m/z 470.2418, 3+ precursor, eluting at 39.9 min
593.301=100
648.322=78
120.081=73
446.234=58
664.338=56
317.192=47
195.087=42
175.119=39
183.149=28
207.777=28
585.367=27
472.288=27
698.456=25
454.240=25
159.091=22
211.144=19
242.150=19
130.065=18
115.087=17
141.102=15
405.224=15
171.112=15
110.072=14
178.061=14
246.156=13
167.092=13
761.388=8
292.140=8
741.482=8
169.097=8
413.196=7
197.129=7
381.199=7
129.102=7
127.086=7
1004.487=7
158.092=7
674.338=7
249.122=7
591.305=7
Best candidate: GHPIWGPAFEAAR, 99%
Formula: C66H93N19O16
Cleavages seen: 11 of 12
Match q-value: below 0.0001
Peak labels:
593.301=100 (y5)
648.322=78 (b6)
120.081=73 (immonium F)
446.234=58 (y4)
664.338=56 (y6)
317.192=47 (y3)
195.087=42 (b2)
175.119=39 (y1)
183.149=28 (internal PI-CO)
207.777=28 (n/a)
585.367=27 (n/a)
472.288=27 (n/a)
698.456=25 (n/a)
454.240=25 (internal PIWG)
159.091=22 (immonium W)
211.144=19 (internal PI)
242.150=19 (n/a)
130.065=18 (n/a)
115.087=17 (n/a)
141.102=15 (internal PA-CO)
405.224=15 (b4)
171.112=15 (n/a)
110.072=14 (immonium H)
178.061=14 (n/a)
246.156=13 (y2)
167.092=13 (a2)
761.388=8 (y7)
292.140=8 (b3)
741.482=8 (n/a)
169.097=8 (internal PA)
413.196=7 (n/a)
197.129=7 (n/a)
381.199=7 (y7²⁺)
129.102=7 (n/a)
127.086=7 (n/a)
1004.487=7 (y9)
158.092=7 (y1-NH3)
674.338=7 (n/a)
249.122=7 (n/a)
591.305=7 (b5)

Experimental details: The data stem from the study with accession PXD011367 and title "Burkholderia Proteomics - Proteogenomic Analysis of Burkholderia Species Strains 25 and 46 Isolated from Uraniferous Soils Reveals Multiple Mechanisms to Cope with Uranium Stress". Origin (species): Burkholderia sp. H5.7(2011). Experimental condition: strain: SRS-46; genome: SAMN08567954; material: cells; treatment: untreated (no uranium); dose: 0 µM uranium; time: 1 day; medium: 4 M medium with 0.04% yeast extract. Protein digestion was performed with trypsin. Mass spectrometer used: Q Exactive.